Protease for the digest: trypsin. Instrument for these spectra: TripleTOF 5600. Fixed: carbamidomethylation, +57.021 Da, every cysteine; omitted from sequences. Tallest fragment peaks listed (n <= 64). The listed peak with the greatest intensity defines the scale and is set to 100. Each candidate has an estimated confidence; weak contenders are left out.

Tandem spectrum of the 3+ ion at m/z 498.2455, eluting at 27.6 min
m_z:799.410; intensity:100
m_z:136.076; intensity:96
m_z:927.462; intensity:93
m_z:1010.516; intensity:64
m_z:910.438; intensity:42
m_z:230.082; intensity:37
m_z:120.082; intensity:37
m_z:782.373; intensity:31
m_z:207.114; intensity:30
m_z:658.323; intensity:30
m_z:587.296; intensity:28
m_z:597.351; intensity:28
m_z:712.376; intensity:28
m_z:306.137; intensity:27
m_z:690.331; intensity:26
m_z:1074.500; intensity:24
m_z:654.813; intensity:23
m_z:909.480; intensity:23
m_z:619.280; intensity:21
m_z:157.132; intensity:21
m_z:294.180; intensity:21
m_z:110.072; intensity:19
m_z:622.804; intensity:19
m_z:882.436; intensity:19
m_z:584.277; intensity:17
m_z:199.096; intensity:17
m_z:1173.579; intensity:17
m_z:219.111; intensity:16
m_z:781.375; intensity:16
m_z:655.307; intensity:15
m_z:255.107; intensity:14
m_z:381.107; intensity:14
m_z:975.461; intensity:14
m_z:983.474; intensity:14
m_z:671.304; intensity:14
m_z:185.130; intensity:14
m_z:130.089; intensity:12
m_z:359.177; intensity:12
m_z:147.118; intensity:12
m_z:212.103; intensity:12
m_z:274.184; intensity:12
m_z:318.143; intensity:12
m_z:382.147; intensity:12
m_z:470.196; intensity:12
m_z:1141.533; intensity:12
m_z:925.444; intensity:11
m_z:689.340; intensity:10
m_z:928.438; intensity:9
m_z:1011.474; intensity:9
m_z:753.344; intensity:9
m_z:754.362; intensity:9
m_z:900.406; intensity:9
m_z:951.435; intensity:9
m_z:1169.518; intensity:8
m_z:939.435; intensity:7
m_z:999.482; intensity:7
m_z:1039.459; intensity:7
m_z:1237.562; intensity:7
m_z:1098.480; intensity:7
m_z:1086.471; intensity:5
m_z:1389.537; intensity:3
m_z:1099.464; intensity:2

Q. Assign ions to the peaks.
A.
imm(F) 120.082
imm(Y) 136.076
a2 157.132
b2 185.130
y2 294.180
y4 597.351
y9^2 619.280
y10-CH4SO^2 622.804
y10^2 654.813
y11-CH4SO^2 658.323
y11^2 690.331
y5 712.376
y6-NH3 782.373
y6 799.410
y7-NH3 910.438
y7 927.462
y8 1074.500
y9 1237.562

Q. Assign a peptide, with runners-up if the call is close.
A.
* IAAYM(+15.99)QSDRFFK - confident, 99%

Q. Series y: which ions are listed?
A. y2, y4, y5, y6, y7, y8, y9, y10 and y11.

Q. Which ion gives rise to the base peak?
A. mz=799.410; ion=y6; description=the last 6 residues (SDRFFK), charge 1+